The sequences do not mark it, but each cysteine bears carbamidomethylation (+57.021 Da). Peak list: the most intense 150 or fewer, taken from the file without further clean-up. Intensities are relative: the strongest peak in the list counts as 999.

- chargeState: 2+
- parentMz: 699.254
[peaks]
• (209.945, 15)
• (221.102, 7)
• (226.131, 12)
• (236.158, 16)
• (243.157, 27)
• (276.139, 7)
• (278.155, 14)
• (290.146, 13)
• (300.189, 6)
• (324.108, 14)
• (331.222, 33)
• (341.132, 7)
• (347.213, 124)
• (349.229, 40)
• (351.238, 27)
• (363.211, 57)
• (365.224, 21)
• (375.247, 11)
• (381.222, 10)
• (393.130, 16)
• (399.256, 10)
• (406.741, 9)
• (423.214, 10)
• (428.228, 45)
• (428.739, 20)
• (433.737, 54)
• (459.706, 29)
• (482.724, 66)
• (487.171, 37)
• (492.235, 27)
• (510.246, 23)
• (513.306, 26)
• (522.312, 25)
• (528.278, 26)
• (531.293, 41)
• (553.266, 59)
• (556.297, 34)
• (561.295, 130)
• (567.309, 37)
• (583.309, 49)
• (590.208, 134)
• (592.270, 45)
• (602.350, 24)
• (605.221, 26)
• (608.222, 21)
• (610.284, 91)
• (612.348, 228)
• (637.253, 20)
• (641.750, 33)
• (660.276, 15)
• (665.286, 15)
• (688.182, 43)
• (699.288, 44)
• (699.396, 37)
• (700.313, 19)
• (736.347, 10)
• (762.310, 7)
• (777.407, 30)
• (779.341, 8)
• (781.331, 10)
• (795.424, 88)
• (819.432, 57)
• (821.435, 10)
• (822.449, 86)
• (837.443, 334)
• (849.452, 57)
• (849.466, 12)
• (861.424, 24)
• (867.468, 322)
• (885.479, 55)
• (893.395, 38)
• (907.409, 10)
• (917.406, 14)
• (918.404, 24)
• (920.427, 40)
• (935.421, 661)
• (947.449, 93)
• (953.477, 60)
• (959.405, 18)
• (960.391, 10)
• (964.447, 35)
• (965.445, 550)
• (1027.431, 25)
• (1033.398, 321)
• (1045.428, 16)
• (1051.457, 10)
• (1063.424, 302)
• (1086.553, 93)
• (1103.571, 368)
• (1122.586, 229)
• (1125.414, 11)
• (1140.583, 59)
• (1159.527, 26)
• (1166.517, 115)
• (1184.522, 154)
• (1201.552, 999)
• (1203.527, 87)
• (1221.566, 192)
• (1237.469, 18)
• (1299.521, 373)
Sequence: S(+79.97)RS(+79.97)QS(+79.97)PPKDR [80%]; something unlisted [20%]
Precursor neutral mass: 1396.493 Da
Identified fragments: 290.146 y2+ | 612.348 y5+ | 779.341 y6+ | 907.409 y7+ | 324.108 b2+ | 762.310 y6-NH3+ | 226.131 b2-H3PO4+ | 393.130 b3-H3PO4+ | 688.182 b5-H3PO4+ | 1125.414 b9-H3PO4+

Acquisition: The sample was taken from Homo sapiens. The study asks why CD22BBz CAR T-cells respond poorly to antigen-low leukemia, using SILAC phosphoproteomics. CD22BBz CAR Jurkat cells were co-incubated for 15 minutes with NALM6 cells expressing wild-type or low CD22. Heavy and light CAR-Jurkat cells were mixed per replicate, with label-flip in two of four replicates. Protein digestion was performed with trypsin. Analysis was carried out on Q Exactive HF-X. Where isotope peaks gave a fragment's charge, it was converted to its singly charged m/z.